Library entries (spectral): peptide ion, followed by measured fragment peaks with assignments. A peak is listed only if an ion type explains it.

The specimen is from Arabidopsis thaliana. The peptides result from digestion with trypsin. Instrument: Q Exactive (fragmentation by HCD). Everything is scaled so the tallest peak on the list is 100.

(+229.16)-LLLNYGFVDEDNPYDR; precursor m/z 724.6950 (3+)
120.080(100) <Imm-F>
136.075(75) <Imm-Y>
158.092(4) <y1-NH3>
175.118(36) <y1>
215.101(4) <int. VD>
230.169(14) <whole tag>
245.075(5) <int. DE>
290.144(4) <y2>
315.258(4) <a1>
343.252(18) <b1>
376.148(4) <int. PYD>
456.336(34) <b2>
533.233(8) <y4-NH3>
550.259(22) <y4>
569.419(28) <b3>
647.276(7) <y5-NH3>
664.301(29) <y5>
683.462(68) <b4>
779.322(11) <y6>
818.533(6) <a5>
846.523(14) <b5>
886.517(4) <b6-NH3>
890.358(3) <y7-H2O>
903.545(46) <b6>
908.367(13) <y7>
1022.624(8) <a7>
1023.393(26) <y8>
1050.615(11) <b7>
1122.464(11) <y9>
Chance of being right: 0.99